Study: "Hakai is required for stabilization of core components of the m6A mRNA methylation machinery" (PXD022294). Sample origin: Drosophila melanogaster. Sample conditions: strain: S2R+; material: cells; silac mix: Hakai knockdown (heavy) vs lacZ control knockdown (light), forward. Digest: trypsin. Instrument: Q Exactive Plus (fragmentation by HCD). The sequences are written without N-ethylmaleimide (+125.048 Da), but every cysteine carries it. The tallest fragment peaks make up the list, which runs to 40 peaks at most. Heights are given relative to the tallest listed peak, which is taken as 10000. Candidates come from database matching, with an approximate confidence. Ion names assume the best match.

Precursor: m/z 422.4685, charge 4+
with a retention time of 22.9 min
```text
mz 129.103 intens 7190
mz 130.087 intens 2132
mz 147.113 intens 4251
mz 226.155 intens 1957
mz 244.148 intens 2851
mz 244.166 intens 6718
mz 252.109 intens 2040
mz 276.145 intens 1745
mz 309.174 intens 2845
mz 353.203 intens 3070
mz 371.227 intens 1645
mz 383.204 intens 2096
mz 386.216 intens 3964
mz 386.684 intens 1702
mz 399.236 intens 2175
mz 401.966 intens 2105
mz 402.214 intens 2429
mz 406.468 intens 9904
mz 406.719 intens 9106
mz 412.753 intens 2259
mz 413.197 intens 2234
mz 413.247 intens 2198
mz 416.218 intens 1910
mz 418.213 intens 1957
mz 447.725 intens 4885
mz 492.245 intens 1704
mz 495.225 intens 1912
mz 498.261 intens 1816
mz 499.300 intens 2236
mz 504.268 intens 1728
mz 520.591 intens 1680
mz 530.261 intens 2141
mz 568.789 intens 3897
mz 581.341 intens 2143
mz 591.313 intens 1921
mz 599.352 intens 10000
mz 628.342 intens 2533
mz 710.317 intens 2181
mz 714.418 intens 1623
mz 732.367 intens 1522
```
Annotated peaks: 129.103 (y1-H2O) | 130.087 (y1-NH3) | 147.113 (y1) | 244.148 (y4-CH4SO++) | 276.145 (y4++) | 383.204 (b6++) | 386.216 (b3) | 406.468 (prec-CH4SO++++) | 406.719 (prec-CH4SO++++ isotope) | 418.213 (prec-NH3++++) | 447.725 (b7++) | 498.261 (y8-CH4SO++) | 499.300 (b4) | 504.268 (b8++) | 530.261 (y8++) | 568.789 (b9++) | 628.342 (b5)
Matches:
- RQTIEHEIEM(+15.99)KEK (prob. 0.99)
Elemental formula: C70H119N21O25S
Matched intensity: 52%
Backbone bonds with an ion: 8 of 12
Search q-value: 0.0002
Source protein: ATPase family AAA domain-containing protein 3A homolog (bor, Q9VEX6)
Measured neutral mass: 1685.845 Da